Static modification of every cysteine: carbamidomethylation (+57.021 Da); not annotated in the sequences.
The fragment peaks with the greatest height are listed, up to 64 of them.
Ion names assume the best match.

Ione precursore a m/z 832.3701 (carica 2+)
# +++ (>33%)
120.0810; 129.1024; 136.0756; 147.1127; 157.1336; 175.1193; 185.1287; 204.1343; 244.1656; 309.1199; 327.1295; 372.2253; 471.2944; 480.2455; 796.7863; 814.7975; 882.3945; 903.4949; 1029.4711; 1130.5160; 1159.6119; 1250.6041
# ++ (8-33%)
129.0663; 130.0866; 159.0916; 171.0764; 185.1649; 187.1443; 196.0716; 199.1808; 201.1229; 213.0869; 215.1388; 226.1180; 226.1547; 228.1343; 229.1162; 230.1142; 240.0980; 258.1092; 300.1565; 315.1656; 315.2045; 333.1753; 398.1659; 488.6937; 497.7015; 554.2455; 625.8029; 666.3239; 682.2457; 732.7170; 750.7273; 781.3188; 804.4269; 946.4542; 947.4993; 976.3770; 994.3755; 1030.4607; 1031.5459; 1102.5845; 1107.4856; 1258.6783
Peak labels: 147.1127 is y1, 204.1343 is y2, 333.1753 is y3, 480.2455 is y4, 666.3239 is y5, 882.3945 is y7, 1029.4711 is y8, 1130.5160 is y9, 185.1287 is b2, 300.1565 is b3, 129.1024 is y1-H2O, 130.0866 is y1-NH3, 315.1656 is y3-H2O, 157.1336 is a2, 120.0810 is immonium F, 159.0916 is immonium W
Candidates:
* ALDSM[Oxidation]TFSEWFEGK (99%)
Modifications: oxidation on M5; Share of listed intensity explained: 30%; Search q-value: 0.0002; Protein's organism: Ectocarpus siliculosus; Measured neutral mass: 1662.726 Da

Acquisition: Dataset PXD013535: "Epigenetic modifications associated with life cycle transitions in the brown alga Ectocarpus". This one is from Ectocarpus siliculosus. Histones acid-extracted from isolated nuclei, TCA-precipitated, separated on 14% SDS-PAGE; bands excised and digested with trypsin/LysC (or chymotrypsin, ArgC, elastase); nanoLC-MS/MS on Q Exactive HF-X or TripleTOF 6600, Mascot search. Sample details: strain: Ec32; material: histones from isolated nuclei; extract: acid-extracted histones, SDS-PAGE gel band, protease digest. Proteins were digested with trypsin. The instrument in this experiment was Q Exactive HF-X; ions were fragmented by HCD.